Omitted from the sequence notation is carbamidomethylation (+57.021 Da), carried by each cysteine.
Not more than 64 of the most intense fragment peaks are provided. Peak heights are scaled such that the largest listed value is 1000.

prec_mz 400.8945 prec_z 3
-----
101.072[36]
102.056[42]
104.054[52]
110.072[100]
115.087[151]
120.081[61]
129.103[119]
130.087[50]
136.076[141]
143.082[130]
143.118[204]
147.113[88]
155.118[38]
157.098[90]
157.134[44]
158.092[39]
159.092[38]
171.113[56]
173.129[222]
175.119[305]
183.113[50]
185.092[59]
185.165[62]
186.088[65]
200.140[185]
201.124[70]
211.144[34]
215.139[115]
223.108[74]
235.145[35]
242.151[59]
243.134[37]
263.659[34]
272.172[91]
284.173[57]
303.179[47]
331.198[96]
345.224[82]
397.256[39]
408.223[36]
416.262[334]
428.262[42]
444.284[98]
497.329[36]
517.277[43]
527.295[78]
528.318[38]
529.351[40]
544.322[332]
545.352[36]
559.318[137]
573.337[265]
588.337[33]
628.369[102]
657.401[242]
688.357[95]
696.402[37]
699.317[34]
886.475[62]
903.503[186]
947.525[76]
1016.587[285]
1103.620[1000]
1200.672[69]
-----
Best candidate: PSITQETLRR
Match probability: 99%
Next best: none found
Modified residues: none
Chemical formula: C50H89N17O17
Monoisotopic mass: 1199.6622 Da
Share of listed intensity explained: 31%
Bond coverage: 5 of 9
Protein: Nascent polypeptide-associated complex subunit beta (Tb11.01.1465, Q383V9)
Species: Trypanosoma brucei
Order not shown by the fragments: T4-E6, T7-R9
Peak annotations:
y9	1103.620
y1	175.119
y8	1016.587
y7	903.503
a2	157.098
p	1200.672
y7-NH3	886.475
b2	185.092
E immonium	102.056
y1-NH3	158.092
y4	545.352
Q immonium	101.072

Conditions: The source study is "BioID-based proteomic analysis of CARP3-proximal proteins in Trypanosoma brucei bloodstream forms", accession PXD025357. The biological material was derived from Trypanosoma brucei. Sample conditions: material: cells; time: bloodstream form. Protease used: trypsin. Data were collected on Q Exactive. These are deconvoluted peaks, so an ion of higher charge, the precursor included, can appear at its 1+ m/z.